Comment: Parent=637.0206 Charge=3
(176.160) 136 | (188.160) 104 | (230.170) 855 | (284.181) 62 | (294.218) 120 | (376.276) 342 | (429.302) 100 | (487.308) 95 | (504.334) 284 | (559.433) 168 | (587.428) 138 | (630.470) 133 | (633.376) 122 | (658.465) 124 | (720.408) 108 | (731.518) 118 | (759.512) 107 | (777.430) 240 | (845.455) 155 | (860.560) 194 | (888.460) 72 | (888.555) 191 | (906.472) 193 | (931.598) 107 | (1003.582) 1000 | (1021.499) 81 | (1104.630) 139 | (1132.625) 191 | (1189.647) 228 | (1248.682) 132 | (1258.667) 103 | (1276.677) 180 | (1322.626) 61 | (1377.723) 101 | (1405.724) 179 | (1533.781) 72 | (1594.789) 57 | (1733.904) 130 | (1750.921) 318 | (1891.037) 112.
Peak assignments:
376.276 y1
504.334 y2
633.376 y3
720.408 y4
777.430 y5
906.472 y6
1021.499 y7
1322.626 y10
587.428 b1
294.218 b1^2
658.465 b2
759.512 b3
888.555 b4
1003.582 b5
1132.625 b6
1189.647 b7
1276.677 b8
1405.724 b9
1533.781 b10
487.308 y2-NH3
888.460 y6-H2O
1258.667 b8-H2O
559.433 a1
630.470 a2
731.518 a3
860.560 a4
1104.630 a6
1248.682 a8
1377.723 a9
230.170 cleaved tag
Likeliest peptide: [TMT6plex]-K[TMT6plex]ATEDEGSEQK[TMT6plex]
Confidence: firm, 99%
Mods: a TMT 6/10/11-plex tag on the N-terminus, a TMT 6/10/11-plex tag on K1 and a TMT 6/10/11-plex tag on K11; Molecular formula: C72[13C]12H140N17[15N]3O29; Calculated monoisotopic mass: 1908.0409 Da; Precursor mass error: -0.5 ppm; Matched intensity: 83%; Backbone bonds with an ion: 10 of 10; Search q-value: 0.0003; From protein: Antithrombin-III (SERPINC1, P01008); Species: Homo sapiens; Neutral mass: 1908.040 Da; Order not fixed by the main ion series: none

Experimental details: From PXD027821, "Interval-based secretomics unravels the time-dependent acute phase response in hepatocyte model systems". Material from Homo sapiens was analysed. The study measures time-resolved protein secretion of the hepatocyte cell lines HepG2 and HepaRG after acute-phase stimulation with IL1b or IL6, using short serum-free collection windows over several days. It also tests ADAM and matrix metalloprotease inhibitors, such as TAPI-0, for their effect on cell surface shedding. Samples were multiplexed with TMT labels. The sample: material: secretome (cell culture supernatant). The digestion used trypsin. Instrument | Q Exactive.